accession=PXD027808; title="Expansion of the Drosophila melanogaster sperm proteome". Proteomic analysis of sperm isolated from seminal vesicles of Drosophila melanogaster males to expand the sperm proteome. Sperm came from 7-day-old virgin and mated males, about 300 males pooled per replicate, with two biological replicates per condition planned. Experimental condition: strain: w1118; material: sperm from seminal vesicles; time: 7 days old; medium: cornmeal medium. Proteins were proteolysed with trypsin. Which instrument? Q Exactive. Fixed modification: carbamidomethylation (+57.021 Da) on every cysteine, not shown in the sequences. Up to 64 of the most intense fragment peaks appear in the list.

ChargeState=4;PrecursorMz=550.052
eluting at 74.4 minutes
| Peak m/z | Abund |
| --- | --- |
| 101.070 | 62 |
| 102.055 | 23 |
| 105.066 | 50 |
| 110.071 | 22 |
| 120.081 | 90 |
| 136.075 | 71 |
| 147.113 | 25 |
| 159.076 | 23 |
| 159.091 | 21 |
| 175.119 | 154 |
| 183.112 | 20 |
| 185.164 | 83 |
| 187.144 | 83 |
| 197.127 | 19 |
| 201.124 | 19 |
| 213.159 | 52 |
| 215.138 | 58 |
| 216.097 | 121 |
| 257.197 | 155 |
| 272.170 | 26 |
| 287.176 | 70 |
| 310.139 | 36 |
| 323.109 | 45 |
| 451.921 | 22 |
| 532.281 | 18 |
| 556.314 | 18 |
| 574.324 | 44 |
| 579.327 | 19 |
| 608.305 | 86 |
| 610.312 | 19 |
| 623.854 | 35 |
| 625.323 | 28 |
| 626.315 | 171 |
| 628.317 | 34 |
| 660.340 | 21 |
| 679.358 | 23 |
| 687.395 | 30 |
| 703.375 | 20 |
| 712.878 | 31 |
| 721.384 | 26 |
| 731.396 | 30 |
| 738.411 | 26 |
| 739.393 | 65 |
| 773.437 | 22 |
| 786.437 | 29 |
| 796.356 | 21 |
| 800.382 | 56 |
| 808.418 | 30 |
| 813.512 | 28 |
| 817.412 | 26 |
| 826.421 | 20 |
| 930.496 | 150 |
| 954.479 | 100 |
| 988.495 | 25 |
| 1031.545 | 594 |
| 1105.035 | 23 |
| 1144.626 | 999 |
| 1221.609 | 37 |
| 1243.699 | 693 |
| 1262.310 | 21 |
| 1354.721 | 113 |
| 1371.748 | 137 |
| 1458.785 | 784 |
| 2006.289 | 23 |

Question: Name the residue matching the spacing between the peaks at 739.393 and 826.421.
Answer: The spacing of 87.028 matches serine (S), whose residue mass is 87.032.

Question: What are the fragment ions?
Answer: 175.119 (y1 +R); 287.176 (y4++ +ELR); 817.412 (y6 +ED); 930.496 (y7 +I); 1031.545 (y8 +T); 1144.626 (y9 +L); 1243.699 (y10 +V); 1371.748 (y11 +Q); 1458.785 (y12 +S); 786.437 (y13++ +I); 626.315 (b6); 739.393 (b7 +I); 826.421 (b8 +S); 954.479 (b9 +Q); 556.314 (y4-NH3); 800.382 (y6-NH3); 1354.721 (y11-NH3); 105.066 (b2-NH3++); 608.305 (b6-H2O); 721.384 (b7-H2O); 808.418 (b8-H2O); 183.112 (IS-H2O internal); 185.164 (VL-CO internal); 187.144 (TI-CO internal); 197.127 (TI-H2O internal); 201.124 (IS internal); 213.159 (VL internal); 215.138 (TI internal); 216.097 (SQ internal); 310.139 (PPN(+0.98) internal); 101.070 (imm. Q); 102.055 (imm. E)

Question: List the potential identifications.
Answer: KPPN(+0.98)STISQVLTIEDELRR [probable, 90%]